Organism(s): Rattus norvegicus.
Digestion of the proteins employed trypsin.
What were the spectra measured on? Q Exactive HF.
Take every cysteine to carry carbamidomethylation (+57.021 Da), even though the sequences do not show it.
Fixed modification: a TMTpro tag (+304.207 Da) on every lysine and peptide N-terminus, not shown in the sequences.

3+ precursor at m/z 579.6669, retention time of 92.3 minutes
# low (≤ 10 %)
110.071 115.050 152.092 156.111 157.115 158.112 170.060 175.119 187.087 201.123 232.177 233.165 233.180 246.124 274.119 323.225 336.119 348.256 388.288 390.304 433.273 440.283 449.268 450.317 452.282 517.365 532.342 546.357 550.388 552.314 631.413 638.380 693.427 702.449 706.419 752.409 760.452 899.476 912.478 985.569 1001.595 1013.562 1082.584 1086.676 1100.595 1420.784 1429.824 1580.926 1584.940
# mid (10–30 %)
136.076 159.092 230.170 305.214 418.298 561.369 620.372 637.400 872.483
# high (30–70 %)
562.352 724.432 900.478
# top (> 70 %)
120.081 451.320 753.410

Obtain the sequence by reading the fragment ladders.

The precursor has m/z 579.6669 and charge 3+, which gives a neutral mass of 1735.979 Da.

y ions read from the C-terminal end; the starting point is water plus a proton (19.018):
y1 451.320: +432.302 = K(+304.21)
y2 637.400: +186.080 = W
y3 724.432: +87.032 = S
Remaining mass between the last y ion and MH+: 1012.55 = an unread stretch

b series (read from the N-terminus; start 1.007, a proton):
b1 418.298: +417.291 = L/I with the terminal +304.21
b3 638.380: +220.082 = a mass that would fit G + Y
b4 753.410: +115.030 = D
b5 900.478: +147.068 = F
b6 1013.562: +113.084 = L/I
b7 1100.595: +87.033 = S
Difference between MH+ less water and the last b ion: 618.38 = a mass that would fit K(+304.21) + W

Together the steps give L(220.082 Da)DFLSWK, with each open stretch written as its mass. L stands for leucine or isoleucine, which have the same mass.

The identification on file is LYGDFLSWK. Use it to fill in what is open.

- YG: calculated 220.085, observed 220.082
Calculated mass 1735.979 Da; observed 1735.979 Da.

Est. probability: 0.99
Peak labels: 753.410 (b4); 451.320 (y1); 120.081 (F immonium); 900.478 (b5); 724.432 (y3); 159.092 (W immonium); 418.298 (b1); 637.400 (y2); 136.076 (Y immonium); 872.483 (a5); 305.214 (tag ion); 620.372 (b3-H2O); 1082.584 (b7-H2O); 246.124 (int SW-CO); 1013.562 (b6); 390.304 (a1); 638.380 (b3); 274.119 (int SW); 336.119 (int YGD); 201.123 (int LS); 1100.595 (b7); 706.419 (y3-H2O); 985.569 (a6)